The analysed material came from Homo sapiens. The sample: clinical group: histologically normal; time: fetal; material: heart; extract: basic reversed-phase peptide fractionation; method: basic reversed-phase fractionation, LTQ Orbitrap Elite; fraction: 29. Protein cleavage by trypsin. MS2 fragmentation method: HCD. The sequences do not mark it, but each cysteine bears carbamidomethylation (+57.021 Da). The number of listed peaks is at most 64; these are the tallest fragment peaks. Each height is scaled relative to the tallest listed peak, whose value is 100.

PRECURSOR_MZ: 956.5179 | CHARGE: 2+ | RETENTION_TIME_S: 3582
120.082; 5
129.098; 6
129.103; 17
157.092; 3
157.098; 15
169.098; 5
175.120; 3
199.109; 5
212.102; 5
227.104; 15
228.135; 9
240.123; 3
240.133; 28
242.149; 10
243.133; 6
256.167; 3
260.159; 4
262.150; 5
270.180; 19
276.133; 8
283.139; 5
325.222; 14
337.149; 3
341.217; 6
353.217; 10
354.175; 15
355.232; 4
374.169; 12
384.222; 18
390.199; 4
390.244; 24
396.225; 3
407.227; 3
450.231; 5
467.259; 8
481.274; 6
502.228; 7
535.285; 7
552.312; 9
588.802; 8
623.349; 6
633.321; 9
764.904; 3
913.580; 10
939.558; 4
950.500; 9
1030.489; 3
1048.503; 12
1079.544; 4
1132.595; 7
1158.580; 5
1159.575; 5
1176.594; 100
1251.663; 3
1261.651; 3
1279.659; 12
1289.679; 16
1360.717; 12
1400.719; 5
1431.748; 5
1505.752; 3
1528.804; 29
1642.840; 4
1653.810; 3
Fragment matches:
120.08  imm. F
129.10  a1
157.10  b1
199.11  int(PE-CO)
212.10  int(NP)
227.10  int(PE)
228.14  int(LN)
240.13  int(PAA)
270.18  b2
276.13  int(QF)
283.14  int(NPA)
353.22  int(PAAI)
354.18  int(NPAA)
384.22  b3
390.24  y3
396.23  int(LNPA)
481.27  b4
535.29  b5-NH3
552.31  b5
588.80  y10^2+
623.35  b6
764.90  y14^2+
950.50  y8
1079.54  y9
1158.58  y10-H2O
1159.58  y10-NH3
1176.59  y10
1289.68  y11
1360.72  y12
1431.75  y13
1505.75  b14-NH3
1528.80  y14
1642.84  y15
Top candidate: [Carbamyl]-ILNPAAIPEGQFIDSRK [99%]
Chemical formula: C85H138N24O26; Calculated mass: 1911.0214 Da; Bonds covered: 10 of 16; Source protein: Myosin-7 (MYH7, P12883); Protein positions: 724-740; Measured neutral mass: 1911.021 Da; Residues whose order the peaks leave open: G10-D14, S15-K17